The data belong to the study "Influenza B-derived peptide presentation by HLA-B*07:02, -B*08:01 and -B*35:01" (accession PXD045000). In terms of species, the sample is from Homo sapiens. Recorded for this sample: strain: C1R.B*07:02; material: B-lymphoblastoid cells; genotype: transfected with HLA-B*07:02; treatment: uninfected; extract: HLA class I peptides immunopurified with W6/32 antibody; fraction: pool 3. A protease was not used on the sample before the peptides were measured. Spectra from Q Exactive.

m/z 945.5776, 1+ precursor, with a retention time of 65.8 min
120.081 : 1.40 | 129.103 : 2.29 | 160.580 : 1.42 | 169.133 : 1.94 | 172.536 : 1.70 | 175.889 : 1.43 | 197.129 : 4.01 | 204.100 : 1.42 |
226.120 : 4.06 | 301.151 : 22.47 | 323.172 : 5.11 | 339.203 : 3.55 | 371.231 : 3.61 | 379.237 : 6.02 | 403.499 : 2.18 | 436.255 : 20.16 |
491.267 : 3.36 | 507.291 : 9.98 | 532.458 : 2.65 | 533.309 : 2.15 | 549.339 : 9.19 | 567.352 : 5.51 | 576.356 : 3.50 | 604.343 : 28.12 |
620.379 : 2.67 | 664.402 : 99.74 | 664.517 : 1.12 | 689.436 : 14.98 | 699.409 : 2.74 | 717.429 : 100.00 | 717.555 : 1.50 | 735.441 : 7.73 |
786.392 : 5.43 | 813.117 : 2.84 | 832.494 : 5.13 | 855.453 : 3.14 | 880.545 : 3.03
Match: LPAPPGALPL
Chance of being right: 60%
Also possible: LPPAPGLALP (prob. 35%)
Different peptides fit this precursor.
Precursor neutral mass: 944.570 Da
Peak assignments under the best match:
* 226.120 = int PGA
* 323.172 = int APPG
* 339.203 = int PGAL
* 379.237 = b(4)
* 436.255 = int PPGAL
* 533.309 = b(6)
* 567.352 = y(6)
* 604.343 = b(7)
* 664.402 = y(7)
* 689.436 = a(8)
* 717.429 = b(8)
* 735.441 = y(8)
* 832.494 = y(9)